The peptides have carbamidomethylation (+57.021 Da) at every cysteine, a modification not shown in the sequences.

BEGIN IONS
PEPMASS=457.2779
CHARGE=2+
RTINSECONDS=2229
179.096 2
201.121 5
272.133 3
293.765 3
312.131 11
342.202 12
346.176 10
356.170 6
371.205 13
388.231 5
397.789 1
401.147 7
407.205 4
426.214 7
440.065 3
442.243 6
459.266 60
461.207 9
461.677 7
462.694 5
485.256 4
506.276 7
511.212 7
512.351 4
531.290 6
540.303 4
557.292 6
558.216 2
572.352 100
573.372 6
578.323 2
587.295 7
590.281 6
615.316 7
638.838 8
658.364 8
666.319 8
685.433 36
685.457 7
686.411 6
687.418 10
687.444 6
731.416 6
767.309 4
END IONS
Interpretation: DLIILNGR
P(correct): 0.90
PTMs: none | Theoretical neutral mass: 912.5393 Da | Bonds covered: 3 of 7 | Protein match: Putative acyl-CoA synthetase CCNA_01223 (CCNA_01223, A0A0H3C605) | Residues: 462-469 | Protein's organism: Caulobacter vibrioides | Measured neutral mass: 912.541 Da
Labelled peaks: 201.121: a2, 342.202: b3, 442.243: y4-NH3, 459.266: y4, 572.352: y5, 685.433: y6

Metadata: Origin (species): Caulobacter vibrioides NA1000. Conditions of this sample: strain: NA1000; medium: PYE. Digestion was done with trypsin. The experiment used timsTOF Pro as its mass spectrometer.